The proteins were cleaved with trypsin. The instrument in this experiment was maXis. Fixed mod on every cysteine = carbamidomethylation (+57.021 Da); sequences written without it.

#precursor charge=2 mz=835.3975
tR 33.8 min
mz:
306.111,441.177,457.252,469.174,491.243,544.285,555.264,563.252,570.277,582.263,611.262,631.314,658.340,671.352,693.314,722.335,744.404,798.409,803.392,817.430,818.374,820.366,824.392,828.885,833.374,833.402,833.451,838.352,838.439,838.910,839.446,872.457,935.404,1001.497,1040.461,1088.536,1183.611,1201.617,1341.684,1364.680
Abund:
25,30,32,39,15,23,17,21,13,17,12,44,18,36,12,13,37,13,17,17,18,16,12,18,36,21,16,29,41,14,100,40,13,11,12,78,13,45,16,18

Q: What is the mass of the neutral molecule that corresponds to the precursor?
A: 1668.780 Da. Working: subtract the proton mass 1.00728 from the m/z, then multiply by 2.

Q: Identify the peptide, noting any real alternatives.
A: SM(+15.99)AYISEQLSSPANR
Reliability: firm, 99%
Close rivals: -

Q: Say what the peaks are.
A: y10 at 1088.536 | y11 at 1201.617 | y6 at 631.314 | y8 at 872.457 | b4 at 469.174 | y7 at 744.404 | y4 at 457.252 | a4 at 441.177 | b3 at 306.111 | y5 at 544.285 | y12 at 1364.680 | b5 at 582.263 | prec-CH4SO++ at 803.392 | y11-H2O at 1183.611 | y9 at 1001.497

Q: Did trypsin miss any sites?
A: Missed cleavages: none.

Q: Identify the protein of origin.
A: Protein FAR1-RELATED SEQUENCE 3 (FRS3, Q9ZVC9), residues 777 to 791; the same sequence is also encoded elsewhere (other genes: 4).

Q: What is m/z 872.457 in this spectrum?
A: The annotation at m/z 872.457 is y8, which stands for the last 8 residues (QLSSPANR), charge 1+.

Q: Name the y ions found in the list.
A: y4, y5, y6, y7, y8, y9, y10, y11 and y12.